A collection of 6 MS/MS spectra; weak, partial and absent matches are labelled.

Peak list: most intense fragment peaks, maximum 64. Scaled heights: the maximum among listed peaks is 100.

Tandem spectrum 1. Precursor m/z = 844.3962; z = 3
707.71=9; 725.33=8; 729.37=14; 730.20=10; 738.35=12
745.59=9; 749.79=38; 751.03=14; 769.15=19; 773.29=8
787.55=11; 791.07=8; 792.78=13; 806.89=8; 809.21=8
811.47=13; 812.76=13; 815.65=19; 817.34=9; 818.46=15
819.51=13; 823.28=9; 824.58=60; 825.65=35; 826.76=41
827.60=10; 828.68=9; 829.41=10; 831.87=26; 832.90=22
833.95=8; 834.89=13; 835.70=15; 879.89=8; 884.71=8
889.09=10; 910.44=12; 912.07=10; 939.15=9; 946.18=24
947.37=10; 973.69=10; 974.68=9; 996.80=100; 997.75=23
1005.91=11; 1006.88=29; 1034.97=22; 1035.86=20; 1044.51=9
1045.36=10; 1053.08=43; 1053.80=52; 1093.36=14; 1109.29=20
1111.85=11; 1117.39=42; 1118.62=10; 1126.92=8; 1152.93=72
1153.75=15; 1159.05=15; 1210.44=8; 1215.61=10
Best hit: LNAQLTNEPHFSQGM(ox)FQFDYK
Probability: 50%
Lower-ranked matches: anything else (prob. 50%)
Ions assigned: 996.80: y16++ | 1152.93: y19++ | 824.58: y13++ | 1053.80: b18++ | 1053.08: y17++ | 1117.39: y18++ | 946.18: y15++ | 889.09: y14++

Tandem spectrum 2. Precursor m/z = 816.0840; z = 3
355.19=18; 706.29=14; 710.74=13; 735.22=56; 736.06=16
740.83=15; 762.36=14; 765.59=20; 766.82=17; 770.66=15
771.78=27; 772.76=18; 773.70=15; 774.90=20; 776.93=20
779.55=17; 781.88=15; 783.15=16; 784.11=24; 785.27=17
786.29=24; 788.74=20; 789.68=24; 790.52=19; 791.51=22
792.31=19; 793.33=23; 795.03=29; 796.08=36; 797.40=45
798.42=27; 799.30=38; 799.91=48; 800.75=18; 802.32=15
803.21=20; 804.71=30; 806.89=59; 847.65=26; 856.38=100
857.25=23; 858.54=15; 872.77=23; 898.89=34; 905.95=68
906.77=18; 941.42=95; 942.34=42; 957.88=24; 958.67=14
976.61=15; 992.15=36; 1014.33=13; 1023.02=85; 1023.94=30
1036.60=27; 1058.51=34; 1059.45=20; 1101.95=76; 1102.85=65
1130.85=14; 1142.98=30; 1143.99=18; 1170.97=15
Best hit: no confident match

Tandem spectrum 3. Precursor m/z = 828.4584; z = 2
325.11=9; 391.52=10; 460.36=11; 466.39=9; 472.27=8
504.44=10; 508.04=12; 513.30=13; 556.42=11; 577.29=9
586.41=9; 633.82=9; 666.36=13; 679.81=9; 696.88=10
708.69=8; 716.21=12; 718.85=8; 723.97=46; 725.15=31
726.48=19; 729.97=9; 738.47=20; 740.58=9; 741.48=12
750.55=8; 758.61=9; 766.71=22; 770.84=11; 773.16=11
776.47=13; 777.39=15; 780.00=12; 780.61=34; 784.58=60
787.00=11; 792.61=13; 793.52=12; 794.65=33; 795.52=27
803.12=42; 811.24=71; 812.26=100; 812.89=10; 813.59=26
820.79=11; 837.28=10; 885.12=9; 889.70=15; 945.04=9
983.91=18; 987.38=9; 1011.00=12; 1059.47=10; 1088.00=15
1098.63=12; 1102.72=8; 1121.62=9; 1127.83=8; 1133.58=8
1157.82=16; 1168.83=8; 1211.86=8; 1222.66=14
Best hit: unknown

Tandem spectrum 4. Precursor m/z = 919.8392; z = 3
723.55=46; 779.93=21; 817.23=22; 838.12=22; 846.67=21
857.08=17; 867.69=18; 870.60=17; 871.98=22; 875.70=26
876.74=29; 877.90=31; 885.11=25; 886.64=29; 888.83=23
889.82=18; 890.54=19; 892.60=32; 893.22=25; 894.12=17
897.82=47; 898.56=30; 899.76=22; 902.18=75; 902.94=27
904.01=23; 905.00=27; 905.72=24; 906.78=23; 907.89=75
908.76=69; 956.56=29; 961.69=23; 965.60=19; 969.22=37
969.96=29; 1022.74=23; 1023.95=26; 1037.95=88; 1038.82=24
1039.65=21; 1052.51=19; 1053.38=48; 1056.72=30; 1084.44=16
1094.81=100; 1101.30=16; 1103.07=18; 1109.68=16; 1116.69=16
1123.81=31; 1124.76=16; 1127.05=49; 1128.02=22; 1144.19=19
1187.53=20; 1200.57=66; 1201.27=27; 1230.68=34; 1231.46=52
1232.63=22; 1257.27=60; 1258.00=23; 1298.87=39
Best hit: no confident match

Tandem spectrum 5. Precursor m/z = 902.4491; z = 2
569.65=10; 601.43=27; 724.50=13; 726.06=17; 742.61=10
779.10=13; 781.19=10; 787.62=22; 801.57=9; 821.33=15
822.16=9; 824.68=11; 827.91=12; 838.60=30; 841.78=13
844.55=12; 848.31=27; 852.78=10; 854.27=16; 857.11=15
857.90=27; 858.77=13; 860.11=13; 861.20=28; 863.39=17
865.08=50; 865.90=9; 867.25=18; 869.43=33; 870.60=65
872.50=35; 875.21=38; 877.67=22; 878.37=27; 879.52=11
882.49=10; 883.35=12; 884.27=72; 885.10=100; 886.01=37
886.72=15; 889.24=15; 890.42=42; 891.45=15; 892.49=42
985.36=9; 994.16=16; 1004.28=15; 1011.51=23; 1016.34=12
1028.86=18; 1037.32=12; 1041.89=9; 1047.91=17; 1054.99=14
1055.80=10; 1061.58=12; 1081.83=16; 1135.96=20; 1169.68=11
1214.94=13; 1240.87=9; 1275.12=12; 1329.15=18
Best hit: no peptide assigned

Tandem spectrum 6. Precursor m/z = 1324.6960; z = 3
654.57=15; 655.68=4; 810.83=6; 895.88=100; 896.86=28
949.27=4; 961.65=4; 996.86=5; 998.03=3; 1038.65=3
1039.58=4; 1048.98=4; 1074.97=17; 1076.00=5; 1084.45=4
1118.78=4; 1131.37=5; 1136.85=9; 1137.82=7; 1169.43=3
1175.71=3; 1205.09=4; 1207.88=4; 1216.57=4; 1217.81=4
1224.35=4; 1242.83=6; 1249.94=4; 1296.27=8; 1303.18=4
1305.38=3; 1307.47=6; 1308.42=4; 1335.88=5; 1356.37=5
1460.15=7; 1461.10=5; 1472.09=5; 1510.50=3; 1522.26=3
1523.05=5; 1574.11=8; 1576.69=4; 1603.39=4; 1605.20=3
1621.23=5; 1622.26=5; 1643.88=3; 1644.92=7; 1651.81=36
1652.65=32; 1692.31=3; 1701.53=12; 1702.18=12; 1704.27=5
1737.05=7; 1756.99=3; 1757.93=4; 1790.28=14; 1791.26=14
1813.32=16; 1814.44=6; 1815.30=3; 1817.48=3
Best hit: unknown

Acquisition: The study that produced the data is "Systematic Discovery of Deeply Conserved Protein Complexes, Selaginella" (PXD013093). The sample comes from Selaginella moellendorffii. The protein sample was treated with trypsin for digestion. Measurements were performed with Orbitrap Fusion Lumos as the instrument. Fragment tolerance: 0.5 m/z.